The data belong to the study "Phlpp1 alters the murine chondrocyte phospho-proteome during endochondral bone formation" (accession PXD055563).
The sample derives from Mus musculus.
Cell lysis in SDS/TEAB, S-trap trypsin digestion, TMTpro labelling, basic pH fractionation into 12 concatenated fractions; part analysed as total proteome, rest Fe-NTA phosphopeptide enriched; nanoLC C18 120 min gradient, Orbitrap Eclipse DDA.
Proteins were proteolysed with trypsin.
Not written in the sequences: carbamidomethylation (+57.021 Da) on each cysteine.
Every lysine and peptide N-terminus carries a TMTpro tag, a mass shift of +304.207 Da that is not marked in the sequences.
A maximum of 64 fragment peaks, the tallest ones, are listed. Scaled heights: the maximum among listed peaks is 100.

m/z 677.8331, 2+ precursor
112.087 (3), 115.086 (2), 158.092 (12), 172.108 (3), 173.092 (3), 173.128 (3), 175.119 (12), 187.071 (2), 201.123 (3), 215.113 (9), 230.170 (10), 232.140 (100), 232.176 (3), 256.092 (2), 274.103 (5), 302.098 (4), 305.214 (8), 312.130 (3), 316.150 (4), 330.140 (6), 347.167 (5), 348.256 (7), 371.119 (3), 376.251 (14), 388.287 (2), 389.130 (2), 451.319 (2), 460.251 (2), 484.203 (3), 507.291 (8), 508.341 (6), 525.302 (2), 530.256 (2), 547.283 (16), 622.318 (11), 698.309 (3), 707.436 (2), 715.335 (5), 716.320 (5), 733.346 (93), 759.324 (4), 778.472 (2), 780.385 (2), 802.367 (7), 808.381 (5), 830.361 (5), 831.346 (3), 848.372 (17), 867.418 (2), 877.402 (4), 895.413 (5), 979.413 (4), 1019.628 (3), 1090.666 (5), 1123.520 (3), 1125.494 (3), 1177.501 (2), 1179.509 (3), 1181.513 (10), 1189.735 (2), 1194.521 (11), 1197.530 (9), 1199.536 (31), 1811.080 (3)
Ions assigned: 232.14 (y2); 733.35 (y7); 547.28 (y5); 175.12 (y1); 158.09 (y1-NH3); 622.32 (b3); 215.11 (y2-NH3); 305.21 (intact tag); 330.14 (y3-NH3); 715.34 (y7-H2O); 716.32 (y7-NH3); 808.38 (b5); 274.10 (int(TDG)); 347.17 (y3); 316.15 (int(VTD)); 173.13 (int(VT-CO)); 112.09 (immonium R-NH3); 1123.52 (b8); 201.12 (int(VT)); 256.09 (int(TDG-H2O)); 780.39 (a5); 187.07 (int(EG)); 530.26 (y5-NH3)
Best hit: MEGGEVTDGR 45% / MEGGEVTGDR 30%
Neutral mass: 1353.652 Da